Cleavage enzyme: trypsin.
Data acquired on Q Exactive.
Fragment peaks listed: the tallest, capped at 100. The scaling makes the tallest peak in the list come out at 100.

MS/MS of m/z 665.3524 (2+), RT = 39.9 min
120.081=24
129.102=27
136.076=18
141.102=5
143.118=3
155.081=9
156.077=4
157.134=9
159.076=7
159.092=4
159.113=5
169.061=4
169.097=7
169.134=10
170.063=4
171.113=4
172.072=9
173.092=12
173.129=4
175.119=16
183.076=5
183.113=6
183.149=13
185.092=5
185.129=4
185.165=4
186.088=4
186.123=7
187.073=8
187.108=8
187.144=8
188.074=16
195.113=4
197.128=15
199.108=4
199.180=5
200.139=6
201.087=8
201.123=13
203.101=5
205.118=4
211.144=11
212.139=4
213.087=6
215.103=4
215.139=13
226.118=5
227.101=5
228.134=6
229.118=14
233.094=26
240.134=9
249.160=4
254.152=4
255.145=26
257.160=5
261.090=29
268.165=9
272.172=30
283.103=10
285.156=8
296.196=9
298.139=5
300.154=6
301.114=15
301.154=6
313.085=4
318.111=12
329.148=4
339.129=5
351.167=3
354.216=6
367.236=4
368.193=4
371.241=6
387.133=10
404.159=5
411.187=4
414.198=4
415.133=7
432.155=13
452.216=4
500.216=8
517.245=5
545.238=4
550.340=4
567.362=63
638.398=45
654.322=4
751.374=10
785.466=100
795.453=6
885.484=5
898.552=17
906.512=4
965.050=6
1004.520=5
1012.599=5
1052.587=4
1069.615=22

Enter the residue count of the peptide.
Length: 12 residues.

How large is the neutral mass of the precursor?
Neutral mass: 1328.690 Da; formula: (m/z − 1.00728) × 2.

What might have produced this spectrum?
1. MEGNIFAPVVPR [99%]

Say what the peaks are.
y7 (785.47); y5 (567.36); y6 (638.40); y2 (272.17); b2 (261.09); y2-17 (255.15); a2 (233.09); imm(F) (120.08); y10 (1069.62); y8 (898.55); y1 (175.12); PV internal (197.13); EGN internal (301.11); b4 (432.16); b3 (318.11); PV-28 internal (169.13); EGN-18 internal (283.10); GN internal (172.07); PVV internal (296.20); APV internal (268.17); EG internal (187.07); GNI internal (285.16); AP internal (169.10); EG-28 internal (159.08); b4-17 (415.13); NI-28 internal (200.14); NI internal (228.13); y3-17 (354.22); y3 (371.24); a5 (517.25); a4 (404.16); AP-28 internal (141.10); y9 (1012.60); y5-17 (550.34); APVV internal (367.24); EG-18 internal (169.06); y10-17 (1052.59); b5 (545.24); EGNI internal (414.20)

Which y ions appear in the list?
y1, y2, y3, y5, y6, y7, y8, y9 and y10.

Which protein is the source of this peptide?
non-chaperonin molecular chaperone ATPase (AA0117_g8627, A0A177DPM7, Alternaria alternata), residues 410 to 421 (not unique: other genes encoding it, 2).